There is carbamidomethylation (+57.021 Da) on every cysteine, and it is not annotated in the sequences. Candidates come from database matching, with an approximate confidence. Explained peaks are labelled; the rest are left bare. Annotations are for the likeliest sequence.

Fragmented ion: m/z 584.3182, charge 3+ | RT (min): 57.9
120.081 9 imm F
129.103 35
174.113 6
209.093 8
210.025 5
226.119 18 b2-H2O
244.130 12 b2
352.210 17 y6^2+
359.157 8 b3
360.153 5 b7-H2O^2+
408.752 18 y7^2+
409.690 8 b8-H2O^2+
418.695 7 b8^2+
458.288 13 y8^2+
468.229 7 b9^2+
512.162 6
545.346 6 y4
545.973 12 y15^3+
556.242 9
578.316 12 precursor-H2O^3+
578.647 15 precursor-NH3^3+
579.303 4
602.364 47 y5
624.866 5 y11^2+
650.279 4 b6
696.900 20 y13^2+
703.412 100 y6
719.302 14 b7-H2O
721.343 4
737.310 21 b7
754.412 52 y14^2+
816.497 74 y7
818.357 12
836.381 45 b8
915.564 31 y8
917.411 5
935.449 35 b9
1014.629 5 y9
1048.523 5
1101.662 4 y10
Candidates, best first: {"DKDGSFSVVITGLRKE": "99%"}
Mods: none
Protein: Polymeric immunoglobulin receptor (PIGR, P01833)
Position in protein: 303-318
Residues whose order the peaks leave open: G4-S5, L13-E16

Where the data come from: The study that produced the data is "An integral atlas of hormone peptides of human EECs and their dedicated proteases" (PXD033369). This sample is of Homo sapiens origin. Sample conditions: genotype: wild type. The peptides were analyzed without enzymatic digestion. Mass spectrometer: Orbitrap Exploris 480.